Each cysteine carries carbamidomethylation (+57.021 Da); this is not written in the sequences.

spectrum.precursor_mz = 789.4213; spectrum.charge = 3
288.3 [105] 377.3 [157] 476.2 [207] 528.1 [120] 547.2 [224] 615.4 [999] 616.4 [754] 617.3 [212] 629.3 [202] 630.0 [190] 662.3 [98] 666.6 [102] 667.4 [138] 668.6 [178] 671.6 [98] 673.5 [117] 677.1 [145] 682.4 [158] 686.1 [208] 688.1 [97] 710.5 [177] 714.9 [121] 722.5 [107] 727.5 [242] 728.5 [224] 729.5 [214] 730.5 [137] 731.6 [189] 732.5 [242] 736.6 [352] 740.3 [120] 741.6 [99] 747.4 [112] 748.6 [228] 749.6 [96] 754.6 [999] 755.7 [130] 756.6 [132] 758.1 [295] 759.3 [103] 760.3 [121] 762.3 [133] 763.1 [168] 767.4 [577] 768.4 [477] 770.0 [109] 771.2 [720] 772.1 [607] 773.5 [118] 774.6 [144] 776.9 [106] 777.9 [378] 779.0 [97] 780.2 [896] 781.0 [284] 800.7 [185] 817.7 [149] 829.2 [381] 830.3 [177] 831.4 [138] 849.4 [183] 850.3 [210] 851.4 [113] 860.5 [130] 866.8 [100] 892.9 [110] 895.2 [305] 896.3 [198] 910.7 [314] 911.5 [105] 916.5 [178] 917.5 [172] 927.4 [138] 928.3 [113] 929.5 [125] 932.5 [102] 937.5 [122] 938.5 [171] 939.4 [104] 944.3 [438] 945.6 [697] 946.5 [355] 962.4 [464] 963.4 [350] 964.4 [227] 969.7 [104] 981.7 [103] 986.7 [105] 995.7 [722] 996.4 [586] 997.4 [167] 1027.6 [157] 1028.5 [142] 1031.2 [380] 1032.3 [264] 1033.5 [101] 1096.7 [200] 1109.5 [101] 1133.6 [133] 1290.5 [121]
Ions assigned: 377.3 y3; 476.2 y4; 547.2 y5; 710.5 y6; 767.4 y7; 895.2 y8; 1109.5 y10; 732.5 b7; 629.3 b13++; 686.1 b14++; 736.6 b15++; 800.7 b16++; 829.2 b17++; 910.7 b18++; 995.7 b20++; 1031.2 b21++; 1096.7 b22++; 896.3 y8 iso1
Candidate: VIGLHVLGPNAGEITQGYAVAMR
Confidence in the match: 0.90
Formula: C105H172N30O30S; Monoisotopic mass: 2365.2576 Da; Precursor error: -6.6 ppm; Backbone bonds with an ion: 11 of 22; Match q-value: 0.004; Observed mass: 2365.242 Da; Residues whose order the peaks leave open: V1-L7, G8-E13

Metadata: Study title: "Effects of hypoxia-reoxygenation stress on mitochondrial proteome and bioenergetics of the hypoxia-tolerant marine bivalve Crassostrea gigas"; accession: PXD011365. The analysed material came from Magallana gigas. The sample: material: gill mitochondria; extract: phosphoprotein-enriched mitochondrial proteins. The digestion used trypsin. Expect fragment mass errors of up to 0.5 m/z.